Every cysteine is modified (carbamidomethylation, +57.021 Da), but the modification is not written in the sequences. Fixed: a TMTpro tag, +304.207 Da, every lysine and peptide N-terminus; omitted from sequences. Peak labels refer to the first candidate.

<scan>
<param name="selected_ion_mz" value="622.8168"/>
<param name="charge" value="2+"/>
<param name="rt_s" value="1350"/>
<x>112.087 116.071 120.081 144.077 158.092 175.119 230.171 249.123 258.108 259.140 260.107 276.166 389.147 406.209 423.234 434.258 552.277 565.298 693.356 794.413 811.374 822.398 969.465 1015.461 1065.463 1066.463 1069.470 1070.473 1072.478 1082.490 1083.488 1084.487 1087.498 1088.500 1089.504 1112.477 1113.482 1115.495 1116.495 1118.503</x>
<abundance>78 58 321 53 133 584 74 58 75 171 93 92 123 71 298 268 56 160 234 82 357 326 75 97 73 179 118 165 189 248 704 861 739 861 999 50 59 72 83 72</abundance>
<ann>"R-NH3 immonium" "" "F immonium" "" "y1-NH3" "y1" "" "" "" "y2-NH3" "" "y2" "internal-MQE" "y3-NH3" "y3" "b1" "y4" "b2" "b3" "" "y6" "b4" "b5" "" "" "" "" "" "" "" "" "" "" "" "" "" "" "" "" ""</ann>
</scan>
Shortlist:
  EMQEFTR (99%)
Modified residues: only the fixed ones
Theoretical neutral mass: 1243.6192 Da
Share of listed intensity explained: 36%
Bond coverage: 6 of 6
Protein's organism: Homo sapiens
Neutral mass: 1243.619 Da

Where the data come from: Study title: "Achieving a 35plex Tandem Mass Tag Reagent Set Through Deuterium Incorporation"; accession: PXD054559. The sample under study is from Homo sapiens. The sample: material: cells. Digestion: trypsin. Fragmented using HCD.